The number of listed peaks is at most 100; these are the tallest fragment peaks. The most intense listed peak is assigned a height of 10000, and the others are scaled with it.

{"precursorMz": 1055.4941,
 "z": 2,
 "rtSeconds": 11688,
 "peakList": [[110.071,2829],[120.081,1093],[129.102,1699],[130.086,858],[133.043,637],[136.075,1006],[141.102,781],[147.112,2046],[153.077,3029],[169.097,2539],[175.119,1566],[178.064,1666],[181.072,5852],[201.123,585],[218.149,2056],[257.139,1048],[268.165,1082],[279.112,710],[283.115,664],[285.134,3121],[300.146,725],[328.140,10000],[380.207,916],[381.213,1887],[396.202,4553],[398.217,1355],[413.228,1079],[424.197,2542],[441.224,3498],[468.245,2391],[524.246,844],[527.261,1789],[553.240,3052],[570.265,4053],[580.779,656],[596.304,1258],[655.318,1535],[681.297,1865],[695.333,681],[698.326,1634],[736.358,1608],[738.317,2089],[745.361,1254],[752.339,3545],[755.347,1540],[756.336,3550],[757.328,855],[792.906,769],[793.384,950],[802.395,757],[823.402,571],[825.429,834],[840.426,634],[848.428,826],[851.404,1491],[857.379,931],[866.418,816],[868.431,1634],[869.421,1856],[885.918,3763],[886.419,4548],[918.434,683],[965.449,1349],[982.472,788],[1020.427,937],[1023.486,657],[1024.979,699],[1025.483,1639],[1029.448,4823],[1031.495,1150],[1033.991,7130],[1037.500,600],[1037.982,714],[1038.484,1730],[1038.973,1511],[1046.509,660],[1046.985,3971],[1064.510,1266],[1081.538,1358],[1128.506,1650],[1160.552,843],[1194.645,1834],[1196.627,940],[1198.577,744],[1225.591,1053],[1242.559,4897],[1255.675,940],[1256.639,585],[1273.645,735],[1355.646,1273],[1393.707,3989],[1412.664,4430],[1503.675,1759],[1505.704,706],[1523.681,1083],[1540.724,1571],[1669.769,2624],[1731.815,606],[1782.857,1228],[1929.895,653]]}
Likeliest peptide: (+43.01)-HFIEQGINVC(+57.02)LC(+57.02)QSYAK, almost certain
Error: -1.7 ppm
Share of listed intensity explained: 51%
Protein match: Aspartate aminotransferase, mitochondrial (GOT2, P00505)
Stretches of unproven order: none
Annotation: 110.071 = imm(H), 120.081 = imm(F), 129.102 = y1-18, 130.086 = y1-17, 133.043 = imm(C(cam)), 136.075 = imm(Y), 147.112 = y1, 153.077 = a1, 181.072 = b1, 201.123 = y2-17, 218.149 = y2, 300.146 = a2, 328.140 = b2, 381.213 = y3, 413.228 = a3, 441.224 = b3, 468.245 = y4, 570.265 = b4, 596.304 = y5, 681.297 = b5-17, 698.326 = b5, 738.317 = b6-17, 755.347 = b6, 756.336 = y6, 851.404 = b7-17, 868.431 = b7, 869.421 = y7, 982.472 = b8, 1029.448 = y8, 1046.985 = p-17(2+), 1064.510 = b9-17, 1081.538 = b9, 1128.506 = y9, 1242.559 = y10, 1355.646 = y11, 1412.664 = y12, 1540.724 = y13, 1669.769 = y14, 1782.857 = y15

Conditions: Derived from Homo sapiens. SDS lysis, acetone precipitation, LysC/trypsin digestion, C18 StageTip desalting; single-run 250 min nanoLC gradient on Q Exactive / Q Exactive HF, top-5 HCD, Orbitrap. Experimental condition: material: cell line; strain: 59M. Protease: trypsin. Method used for fragmentation: HCD.